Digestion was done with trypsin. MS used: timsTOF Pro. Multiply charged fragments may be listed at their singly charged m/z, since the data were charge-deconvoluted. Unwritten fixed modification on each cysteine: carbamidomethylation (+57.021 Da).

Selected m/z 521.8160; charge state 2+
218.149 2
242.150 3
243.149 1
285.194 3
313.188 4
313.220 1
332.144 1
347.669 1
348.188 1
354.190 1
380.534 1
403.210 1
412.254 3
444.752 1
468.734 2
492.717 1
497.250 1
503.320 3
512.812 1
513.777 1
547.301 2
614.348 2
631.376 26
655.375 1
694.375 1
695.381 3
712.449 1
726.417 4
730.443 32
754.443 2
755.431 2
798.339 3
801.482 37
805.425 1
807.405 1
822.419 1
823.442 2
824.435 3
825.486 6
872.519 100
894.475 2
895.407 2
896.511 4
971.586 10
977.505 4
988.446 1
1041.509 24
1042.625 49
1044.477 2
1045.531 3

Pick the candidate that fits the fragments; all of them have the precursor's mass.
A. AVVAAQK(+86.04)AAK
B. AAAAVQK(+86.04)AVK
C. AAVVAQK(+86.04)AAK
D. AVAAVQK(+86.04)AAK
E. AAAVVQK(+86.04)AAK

The answer is D. Per candidate, the matched b and y ions number 9 for A, 3 for B, 10 for C, 13 for D and 10 for E.

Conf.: 90%
Peak annotations: 218.149 -> y2, 242.150 -> b3, 285.194 -> a4, 313.188 -> b4, 412.254 -> b5, 503.320 -> y4, 512.812 -> parent-H2O^2, 614.348 -> y5-NH3, 631.376 -> y5, 730.443 -> y6, 754.443 -> b7, 801.482 -> y7, 825.486 -> b8, 872.519 -> y8, 896.511 -> b9, 971.586 -> y9, 1042.625 -> parent